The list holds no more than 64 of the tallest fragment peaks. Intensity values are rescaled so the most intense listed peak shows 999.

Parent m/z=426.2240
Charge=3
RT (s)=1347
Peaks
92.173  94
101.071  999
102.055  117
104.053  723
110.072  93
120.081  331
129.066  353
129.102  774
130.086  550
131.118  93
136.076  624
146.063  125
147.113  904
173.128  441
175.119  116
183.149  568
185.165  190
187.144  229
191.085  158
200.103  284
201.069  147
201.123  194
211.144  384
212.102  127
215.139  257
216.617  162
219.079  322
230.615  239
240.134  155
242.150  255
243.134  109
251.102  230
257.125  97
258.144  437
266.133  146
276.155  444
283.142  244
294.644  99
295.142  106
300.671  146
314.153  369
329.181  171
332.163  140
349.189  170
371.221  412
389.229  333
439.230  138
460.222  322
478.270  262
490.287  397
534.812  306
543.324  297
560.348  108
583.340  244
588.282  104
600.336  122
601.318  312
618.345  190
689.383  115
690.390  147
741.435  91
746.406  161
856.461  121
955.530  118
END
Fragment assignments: 147.113 -> y1 +K, 276.155 -> y2 +E, 490.287 -> y4 +TL, 618.345 -> y5 +Q, 689.383 -> y6 +A, 746.406 -> y7 +G, 219.079 -> b2 +MS, 332.163 -> b3 +I, 460.222 -> b4 +Q, 588.282 -> b6 +AG, 129.102 -> y1-H2O, 130.086 -> y1-NH3, 258.144 -> y2-H2O, 600.336 -> y5-H2O, 601.318 -> y5-NH3, 300.671 -> y5-H2O++, 201.069 -> b2-H2O, 314.153 -> b3-H2O, 191.085 -> a2, 200.103 -> internal AGA, 257.125 -> internal QAG, 329.181 -> internal SIQ, 101.071 -> immonium Q, 102.055 -> immonium E, 104.053 -> immonium M
Suggested sequence: MSIQAGAQTLEK, probability 99%
Chemical formula: C53H93N15O19S
Theoretical neutral mass: 1275.6493 Da
Observed mass: 1275.650 Da
Stretches of unproven order: M1-S2, T9-L10

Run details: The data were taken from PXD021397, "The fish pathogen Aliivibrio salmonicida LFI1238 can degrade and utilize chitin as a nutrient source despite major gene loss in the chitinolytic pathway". Sample organism: Aliivibrio salmonicida LFI1238. Conditions of this sample: strain: LFI1238; medium: minimal medium with 1% beta-chitin as sole carbon source; time: mid-exponential phase. Protease: trypsin. Note that the data were acquired on Q Exactive with HCD fragmentation.